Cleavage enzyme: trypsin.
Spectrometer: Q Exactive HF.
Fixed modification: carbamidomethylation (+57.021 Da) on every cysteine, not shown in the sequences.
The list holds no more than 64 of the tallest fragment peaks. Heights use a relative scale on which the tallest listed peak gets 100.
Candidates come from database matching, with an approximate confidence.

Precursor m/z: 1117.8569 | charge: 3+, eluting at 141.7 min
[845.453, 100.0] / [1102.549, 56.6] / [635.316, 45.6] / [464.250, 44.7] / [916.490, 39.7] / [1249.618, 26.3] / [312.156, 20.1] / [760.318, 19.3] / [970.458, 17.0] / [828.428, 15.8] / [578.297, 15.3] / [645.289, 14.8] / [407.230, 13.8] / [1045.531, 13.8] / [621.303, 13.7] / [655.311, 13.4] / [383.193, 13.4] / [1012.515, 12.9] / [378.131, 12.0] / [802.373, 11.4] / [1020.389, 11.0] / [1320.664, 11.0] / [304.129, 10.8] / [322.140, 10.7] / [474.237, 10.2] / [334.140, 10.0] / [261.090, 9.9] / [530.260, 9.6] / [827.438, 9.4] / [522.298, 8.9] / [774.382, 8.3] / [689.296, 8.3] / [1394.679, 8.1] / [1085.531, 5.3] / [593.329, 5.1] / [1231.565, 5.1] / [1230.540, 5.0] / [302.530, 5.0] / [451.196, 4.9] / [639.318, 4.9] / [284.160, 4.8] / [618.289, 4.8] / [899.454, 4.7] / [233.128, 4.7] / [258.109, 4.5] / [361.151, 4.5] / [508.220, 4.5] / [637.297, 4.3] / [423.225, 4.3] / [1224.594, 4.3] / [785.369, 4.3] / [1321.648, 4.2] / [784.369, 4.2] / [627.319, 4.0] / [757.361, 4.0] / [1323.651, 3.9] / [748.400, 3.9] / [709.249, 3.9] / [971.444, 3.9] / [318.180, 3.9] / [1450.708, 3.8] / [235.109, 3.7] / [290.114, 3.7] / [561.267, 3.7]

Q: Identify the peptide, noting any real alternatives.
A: LGYSAYFPLPDVAFDDMEAFGEAPIGNGPYK, probability 99%

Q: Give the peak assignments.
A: int(AY) = 235.11; int(GEA) = 258.11; int(ME) = 261.09; int(YSA-H2O) = 304.13; int(PDV) = 312.16; int(VAF) = 318.18; int(YSA) = 322.14; int(AFD) = 334.14; int(FDD) = 378.13; int(PDVA) = 383.19; y3 = 407.23; y8++ = 423.23; y4 = 464.25; b5-H2O = 474.24; int(PDVAF) = 530.26; y5-NH3 = 561.27; y5 = 578.30; int(PLPDVA) = 593.33; y6-NH3 = 618.29; y6 = 635.32; b6-H2O = 637.30; int(PDVAFD) = 645.29; b6 = 655.31; y7 = 748.40; a7 = 774.38; b7-H2O = 784.37; b7-H2O M+1 = 785.37; b7 = 802.37; y8-NH3 = 828.43; y8 = 845.45; y9-NH3 = 899.45; y9 = 916.49; b9 = 1012.52; y10 = 1045.53; y11-NH3 = 1085.53; y11 = 1102.55; b11 = 1224.59; y12 = 1249.62; y13 = 1320.66; b12 = 1323.65; b13 = 1394.68